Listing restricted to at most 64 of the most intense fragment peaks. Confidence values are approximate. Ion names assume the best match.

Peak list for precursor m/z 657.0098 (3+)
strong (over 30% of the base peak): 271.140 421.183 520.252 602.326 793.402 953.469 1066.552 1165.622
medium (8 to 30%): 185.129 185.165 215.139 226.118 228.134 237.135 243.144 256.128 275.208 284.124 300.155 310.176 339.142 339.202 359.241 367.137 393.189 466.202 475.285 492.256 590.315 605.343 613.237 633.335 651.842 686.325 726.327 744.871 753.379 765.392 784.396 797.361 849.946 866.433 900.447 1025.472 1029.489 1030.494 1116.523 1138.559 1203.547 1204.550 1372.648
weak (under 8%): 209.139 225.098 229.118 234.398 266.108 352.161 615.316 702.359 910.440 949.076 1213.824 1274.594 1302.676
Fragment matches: 359.241 is y3 +ALR, 602.326 is y6 +GAD, 765.392 is y7 +Y, 866.433 is y8 +T, 953.469 is y9 +S, 1066.552 is y10 +L, 1165.622 is y11 +V, 1302.676 is y12 +H, 651.842 is y12++, 744.871 is y14++ +AD, 793.402 is y15++ +P, 849.946 is y16++ +I, 271.140 is b3 +GNV, 784.396 is y15-H2O++, 243.144 is a3, 185.129 is int AL, 209.139 is int HV-CO, 237.135 is int HV, 284.124 is int PAD, 300.155 is int DAL, 352.161 is int DHV, 421.183 is int PADH, 520.252 is int PADHV, 633.335 is int PADHVL
Top candidate: GNVIPADHVLSTYGADALR - secure, 99%
Formula: C86H137N25O28 | Error: +0.5 ppm | Bonds covered: 11 of 18 | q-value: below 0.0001 | Source protein: Leucine--tRNA ligase (leuS, Q8KBY2) | Residues: 582-600 | Protein's organism: Chlorobaculum tepidum | Neutral mass: 1968.008 Da
Probable second peptide in the scan: GGLGDGHVM(ox)IALDPASSEFYDAEKK (4+, m/z 656.56): 228.134 is b3, 275.208 is y2, 475.285 is y4, 590.315 is y5, 753.379 is y6, 900.447 is y7, 1029.489 is y8, 1116.523 is y9, 1203.547 is y10, 1274.594 is y11

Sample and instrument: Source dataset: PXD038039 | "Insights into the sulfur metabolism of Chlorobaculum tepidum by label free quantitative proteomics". In terms of species, the sample is from Chlorobaculum tepidum TLS. The protease used was trypsin. Precursors were fragmented using HCD.